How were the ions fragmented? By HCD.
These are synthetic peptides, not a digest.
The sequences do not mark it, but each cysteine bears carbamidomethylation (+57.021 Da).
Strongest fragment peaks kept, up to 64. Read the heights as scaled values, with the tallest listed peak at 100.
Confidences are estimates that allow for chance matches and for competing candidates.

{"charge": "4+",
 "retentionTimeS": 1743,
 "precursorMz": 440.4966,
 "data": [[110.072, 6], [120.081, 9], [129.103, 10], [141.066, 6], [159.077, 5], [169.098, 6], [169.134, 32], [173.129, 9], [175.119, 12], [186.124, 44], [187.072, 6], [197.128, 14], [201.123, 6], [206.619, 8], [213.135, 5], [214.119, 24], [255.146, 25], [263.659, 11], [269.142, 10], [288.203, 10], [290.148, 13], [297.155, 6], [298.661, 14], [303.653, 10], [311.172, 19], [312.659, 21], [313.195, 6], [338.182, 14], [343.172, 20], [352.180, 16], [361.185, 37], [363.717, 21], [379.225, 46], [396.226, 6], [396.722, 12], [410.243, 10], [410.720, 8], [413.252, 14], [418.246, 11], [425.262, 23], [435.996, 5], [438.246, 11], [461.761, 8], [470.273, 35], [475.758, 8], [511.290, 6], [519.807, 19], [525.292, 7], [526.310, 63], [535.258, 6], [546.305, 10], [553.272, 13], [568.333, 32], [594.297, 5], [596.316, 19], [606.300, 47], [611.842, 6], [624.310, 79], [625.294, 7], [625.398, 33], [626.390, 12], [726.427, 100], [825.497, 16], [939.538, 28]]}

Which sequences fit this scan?
ADRPPSPVNVTVTHLR (prob. 99%)

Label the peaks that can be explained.
y6 = 726.427; b6 = 624.310; y4 = 526.310; b6-H2O = 606.300; y10³⁺ = 379.225; int. VN-CO = 186.124; b7²⁺ = 361.185; y8²⁺ = 470.273; y10²⁺ = 568.333; int. PV-CO = 169.134; y8 = 939.538; y4-NH3²⁺ = 255.146; int. VN = 214.119; y3 = 425.262; b6²⁺ = 312.659; y6²⁺ = 363.717; b3 = 343.172; y9²⁺ = 519.807; a6 = 596.316; int. PVN = 311.172; b7-H2O²⁺ = 352.180; y7 = 825.497; int. PV = 197.128; int. VTH = 338.182; y7²⁺ = 413.252; y1 = 175.119; int. RPPS = 438.246; y4²⁺ = 263.659; b6-H2O²⁺ = 303.653; b5²⁺ = 269.142; y2 = 288.203; int. PVNV = 410.243; int. VT-CO = 173.129; y8-NH3²⁺ = 461.761; b8²⁺ = 410.720; y5²⁺ = 313.195; b2 = 187.072; immonium H = 110.072; y9-NH3²⁺ = 511.290; int. VT = 201.123; a2 = 159.077; precursor-H2O⁴⁺ = 435.996; y3²⁺ = 213.135

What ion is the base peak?
The m/z 726.427 peak is y6, meaning the last 6 residues (TVTHLR), charge 1+.

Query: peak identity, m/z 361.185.
m/z 361.185 is due to b7²⁺, that is, the first 7 residues (ADRPPSP), charge 2+.

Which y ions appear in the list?
y1, y2, y3, y4, y5, y6, y7, y8, y9 and y10.